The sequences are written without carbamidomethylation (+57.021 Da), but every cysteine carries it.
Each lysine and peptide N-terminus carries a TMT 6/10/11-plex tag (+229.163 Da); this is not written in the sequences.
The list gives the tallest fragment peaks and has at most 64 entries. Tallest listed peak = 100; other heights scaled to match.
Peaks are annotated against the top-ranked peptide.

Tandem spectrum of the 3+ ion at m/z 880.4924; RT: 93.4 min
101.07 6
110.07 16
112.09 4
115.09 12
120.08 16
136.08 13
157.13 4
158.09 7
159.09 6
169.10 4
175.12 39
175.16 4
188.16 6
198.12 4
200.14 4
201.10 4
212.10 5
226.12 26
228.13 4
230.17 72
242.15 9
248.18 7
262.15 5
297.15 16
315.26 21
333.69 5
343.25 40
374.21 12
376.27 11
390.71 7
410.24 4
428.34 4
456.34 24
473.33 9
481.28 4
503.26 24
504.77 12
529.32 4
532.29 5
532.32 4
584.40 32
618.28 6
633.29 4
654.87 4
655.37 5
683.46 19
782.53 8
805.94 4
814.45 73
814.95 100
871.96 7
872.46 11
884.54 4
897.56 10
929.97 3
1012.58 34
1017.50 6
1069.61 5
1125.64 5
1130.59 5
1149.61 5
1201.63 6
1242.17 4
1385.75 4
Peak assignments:
mz,ion
175.12,y1
374.21,y3
503.26,y4
618.28,y5
814.45,y14^2+
871.96,y15^2+
343.25,b1
456.34,b2
584.40,b3
683.46,b4
782.53,b5
897.56,b6
1012.58,b7
158.09,y1-17
1017.50,y8-17
1130.59,y9-17
1201.63,y10-17
1385.75,y12-17
805.94,y14-17^2+
315.26,a1
428.34,a2
198.12,internal PQ-28
200.14,internal QV-28
226.12,internal PQ
228.13,internal QV
242.15,internal LQ
297.15,internal PQA
410.24,internal PQAL
481.28,internal PQALA
532.29,internal FLRD
101.07,Q immonium
112.09,R-17 immonium
120.08,F immonium
230.17,cleaved tag
814.95,y14^2+ iso1
872.46,y15^2+ iso1
Top hit: LLQVVDDPQALAIFLRDEQAR
How sure: 99%
Formula: C115[13C]4H196N31[15N]O35 | Matched intensity: 79% | Protein: Glutamate-rich WD repeat-containing protein 1 (Grwd1, Q810D6) | Position in protein: 183-203 | Organism: Mus musculus | Order not fixed by the main ion series: P8-R16, Q19-A20

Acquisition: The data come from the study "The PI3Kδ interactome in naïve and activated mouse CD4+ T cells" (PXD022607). organism=Mus musculus. Sample conditions: material: CD4+ T cell blasts; extract: streptavidin affinity purification; mixed: p110δ-AviTag vs control pull-down, unstimulated vs TCR-stimulated. Peptides were produced with trypsin as the protease. Data were collected with HCD fragmentation on Q Exactive Plus.